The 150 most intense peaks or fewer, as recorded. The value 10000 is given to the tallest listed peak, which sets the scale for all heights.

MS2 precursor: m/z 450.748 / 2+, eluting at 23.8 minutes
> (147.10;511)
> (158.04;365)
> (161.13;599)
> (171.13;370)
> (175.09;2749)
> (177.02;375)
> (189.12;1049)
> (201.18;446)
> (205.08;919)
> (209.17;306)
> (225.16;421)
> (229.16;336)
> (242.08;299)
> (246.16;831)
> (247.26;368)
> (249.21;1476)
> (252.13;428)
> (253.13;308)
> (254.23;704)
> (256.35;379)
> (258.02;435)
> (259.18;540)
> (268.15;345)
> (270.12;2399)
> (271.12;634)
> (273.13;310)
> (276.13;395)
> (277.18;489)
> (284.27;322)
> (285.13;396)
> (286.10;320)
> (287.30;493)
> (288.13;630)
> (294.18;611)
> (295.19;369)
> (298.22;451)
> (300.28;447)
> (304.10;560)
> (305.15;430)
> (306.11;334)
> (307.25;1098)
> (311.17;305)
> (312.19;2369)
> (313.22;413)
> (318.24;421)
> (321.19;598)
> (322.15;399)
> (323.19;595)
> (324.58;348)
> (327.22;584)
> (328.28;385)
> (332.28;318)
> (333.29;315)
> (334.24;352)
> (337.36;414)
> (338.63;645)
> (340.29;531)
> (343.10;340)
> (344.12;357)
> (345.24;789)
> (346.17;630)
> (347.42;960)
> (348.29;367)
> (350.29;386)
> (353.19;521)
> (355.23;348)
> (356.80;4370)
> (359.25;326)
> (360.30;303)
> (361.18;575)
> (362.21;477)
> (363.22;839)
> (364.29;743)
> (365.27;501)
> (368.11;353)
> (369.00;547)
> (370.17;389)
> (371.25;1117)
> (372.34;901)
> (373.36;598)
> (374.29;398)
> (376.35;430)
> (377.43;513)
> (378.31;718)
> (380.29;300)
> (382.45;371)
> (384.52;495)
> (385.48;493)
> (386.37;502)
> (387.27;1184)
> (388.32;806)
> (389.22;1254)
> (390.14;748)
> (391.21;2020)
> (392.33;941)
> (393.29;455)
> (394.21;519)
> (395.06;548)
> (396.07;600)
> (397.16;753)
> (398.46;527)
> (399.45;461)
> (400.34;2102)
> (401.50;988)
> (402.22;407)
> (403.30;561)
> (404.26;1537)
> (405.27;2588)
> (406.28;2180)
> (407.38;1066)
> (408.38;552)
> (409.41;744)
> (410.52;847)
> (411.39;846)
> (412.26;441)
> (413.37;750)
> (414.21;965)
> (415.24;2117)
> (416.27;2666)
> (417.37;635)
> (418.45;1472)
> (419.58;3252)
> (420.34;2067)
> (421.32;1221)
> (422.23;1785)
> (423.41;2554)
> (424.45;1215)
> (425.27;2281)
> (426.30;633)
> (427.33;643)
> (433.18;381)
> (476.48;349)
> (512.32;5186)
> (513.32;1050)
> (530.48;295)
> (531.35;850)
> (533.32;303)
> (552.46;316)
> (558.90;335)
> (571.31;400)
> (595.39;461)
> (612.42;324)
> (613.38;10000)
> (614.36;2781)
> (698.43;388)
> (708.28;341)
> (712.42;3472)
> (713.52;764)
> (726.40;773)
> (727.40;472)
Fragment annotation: a2 at 161.13, b2-H2O at 171.13, y1 at 175.09, b2 at 189.12, b3-H2O at 270.12, b3 at 288.13, y5^2 at 307.25, y2 at 312.19, y6^2 at 356.80, b4-H2O at 371.25, b4 at 389.22, y7^2 at 400.34, y3 at 425.27, y3 13C at 426.30, y4 at 512.32, y4 13C at 513.32, b6-H2O at 571.31, y5 at 613.38, y5 13C at 614.36, y6 at 712.42, y6 13C at 713.52, b7 at 726.40, b7 13C at 727.40
Rank 1: TSVTSIHR
Confidence: confident
PTMs: none
Chemical formula: C37H65N13O13
Theoretical neutral mass: 899.4825 Da
Matched intensity: 36%
Protein: ATP-dependent 6-phosphofructokinase (pfk, Q4E657)
Residues: 154-161
Species: Trypanosoma cruzi
Precursor neutral mass: 899.481 Da
Order not shown by the fragments: none

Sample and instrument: Sampled organism(s): Trypanosoma cruzi Dm28c. Recorded for this sample: strain: Dm28c; treatment: pull-down bait TcSub2. Proteins were cut into peptides with trypsin. These spectra were measured on LTQ Orbitrap XL ETD. The fragment scans are low resolution (about ±0.5 m/z).